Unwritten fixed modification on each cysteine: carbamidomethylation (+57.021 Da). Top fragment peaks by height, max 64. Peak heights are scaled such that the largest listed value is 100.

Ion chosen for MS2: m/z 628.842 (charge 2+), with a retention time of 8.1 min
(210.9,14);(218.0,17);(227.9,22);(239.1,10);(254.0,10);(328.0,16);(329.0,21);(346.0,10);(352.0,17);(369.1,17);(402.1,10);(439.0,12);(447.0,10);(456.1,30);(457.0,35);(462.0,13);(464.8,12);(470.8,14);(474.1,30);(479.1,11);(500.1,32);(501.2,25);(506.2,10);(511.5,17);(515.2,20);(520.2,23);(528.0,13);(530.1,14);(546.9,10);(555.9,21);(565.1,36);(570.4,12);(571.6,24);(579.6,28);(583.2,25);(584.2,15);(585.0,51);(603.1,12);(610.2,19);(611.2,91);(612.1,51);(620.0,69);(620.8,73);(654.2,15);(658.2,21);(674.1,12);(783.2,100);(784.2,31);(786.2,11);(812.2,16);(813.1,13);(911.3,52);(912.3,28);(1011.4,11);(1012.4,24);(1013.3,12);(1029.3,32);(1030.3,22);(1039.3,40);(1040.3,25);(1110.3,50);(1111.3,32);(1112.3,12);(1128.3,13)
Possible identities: {"VQAQRAEQQAK": "99%"}
Elemental formula: C51H89N19O18 | Calculated monoisotopic mass: 1255.6633 Da | Matched intensity: 49% | Backbone bonds with an ion: 7 of 10 | From protein: RNA chaperone ProQ (proQ, Q8XCM4) | Position in protein: 110-120
Annotated peaks:
(210.9,14) "b2-NH3";(218.0,17) "y2";(227.9,22) "b2";(239.1,10) "n/a";(254.0,10) "n/a";(328.0,16) "n/a";(329.0,21) "n/a";(346.0,10) "y3";(352.0,17) "n/a";(369.1,17) "n/a";(402.1,10) "n/a";(439.0,12) "n/a";(447.0,10) "n/a";(456.1,30) "y4-H2O or b8 2+";(457.0,35) "y4-NH3";(462.0,13) "n/a";(464.8,12) "n/a";(470.8,14) "n/a";(474.1,30) "y4";(479.1,11) "n/a";(500.1,32) "n/a";(501.2,25) "n/a";(506.2,10) "n/a";(511.5,17) "n/a";(515.2,20) "y9 2+";(520.2,23) "n/a";(528.0,13) "n/a";(530.1,14) "n/a";(546.9,10) "n/a";(555.9,21) "n/a";(565.1,36) "n/a";(570.4,12) "n/a";(571.6,24) "n/a";(579.6,28) "n/a";(583.2,25) "b5";(584.2,15) "n/a";(585.0,51) "n/a";(603.1,12) "y5";(610.2,19) "n/a";(611.2,91) "n/a";(612.1,51) "n/a";(620.0,69) "p-H2O 2+";(620.8,73) "n/a";(654.2,15) "b6";(658.2,21) "n/a";(674.1,12) "y6";(783.2,100) "b7";(784.2,31) "b7 isotope";(786.2,11) "n/a";(812.2,16) "y7-H2O";(813.1,13) "n/a";(911.3,52) "b8";(912.3,28) "b8 isotope";(1011.4,11) "y9-H2O or a9";(1012.4,24) "y9-NH3";(1013.3,12) "y9-NH3 isotope";(1029.3,32) "y9";(1030.3,22) "y9 isotope";(1039.3,40) "b9";(1040.3,25) "b9 isotope";(1110.3,50) "b10";(1111.3,32) "b10 isotope";(1112.3,12) "n/a";(1128.3,13) "n/a"

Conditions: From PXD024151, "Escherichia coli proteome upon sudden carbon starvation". Organism of origin: Escherichia coli. Sample conditions: material: cells. The sample was digested using trypsin. The mass spectrometer used was LTQ Orbitrap Elite, with CID as the fragmentation method. The fragment scans are low resolution (about ±0.5 m/z).